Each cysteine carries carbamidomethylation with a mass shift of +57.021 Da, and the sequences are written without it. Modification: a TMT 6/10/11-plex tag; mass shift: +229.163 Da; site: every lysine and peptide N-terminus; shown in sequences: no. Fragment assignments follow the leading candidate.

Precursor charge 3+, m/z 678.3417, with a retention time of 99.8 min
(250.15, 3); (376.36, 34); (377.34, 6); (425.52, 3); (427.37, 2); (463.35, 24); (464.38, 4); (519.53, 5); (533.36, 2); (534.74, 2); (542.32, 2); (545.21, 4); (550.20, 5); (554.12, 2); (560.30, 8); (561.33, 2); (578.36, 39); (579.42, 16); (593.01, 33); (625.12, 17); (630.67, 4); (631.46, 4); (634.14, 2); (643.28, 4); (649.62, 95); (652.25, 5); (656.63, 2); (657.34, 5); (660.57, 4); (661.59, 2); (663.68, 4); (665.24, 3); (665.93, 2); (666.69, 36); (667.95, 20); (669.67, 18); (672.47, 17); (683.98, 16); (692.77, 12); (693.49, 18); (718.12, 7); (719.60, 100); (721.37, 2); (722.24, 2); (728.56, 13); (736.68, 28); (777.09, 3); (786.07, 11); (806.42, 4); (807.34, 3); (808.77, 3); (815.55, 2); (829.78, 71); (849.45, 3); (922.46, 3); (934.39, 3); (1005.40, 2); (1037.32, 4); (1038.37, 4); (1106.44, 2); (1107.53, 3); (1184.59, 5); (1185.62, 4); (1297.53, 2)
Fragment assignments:
ion	m/z
y1	376.36
y1 13C	377.34
y2	463.35
y2 13C	464.38
b7 2+	519.53
b3	533.36
y3-H2O	560.30
y3	578.36
y3 13C	579.42
b8 2+	593.01
y4-H2O	631.46
b9 2+	649.62
precursor-H2O 3+	672.47
b10-H2O 2+	683.98
b10 2+	692.77
b11-H2O 2+	719.60
b11 2+	728.56
b12-H2O 2+	777.09
b12 2+	786.07
b13 2+	829.78
y6	849.45
b6	922.46
b8	1184.59
b8 13C	1185.62
Match: SESPYEDFLSADSK (99%)
Mods: only the fixed ones | Elemental formula: C84[13C]8H139N17[15N]2O32 | Monoisotopic mass: 2032.0043 Da | Precursor error: -0.5 ppm | Intensity explained: 69% | Backbone bonds with an ion: 9 of 13 | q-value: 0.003 | Protein match: Microtubule-associated protein 1B (Map1b, P14873) | Protein positions: 1401-1414 | Protein's organism: Mus musculus | Measured neutral mass: 2032.003 Da | Order taken from the database: S1-S3, P4-E6

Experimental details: Organism of origin: Mus musculus. Protease for the digest: trypsin. The fragmentation method was CID. Fragment tolerance: 0.5 m/z.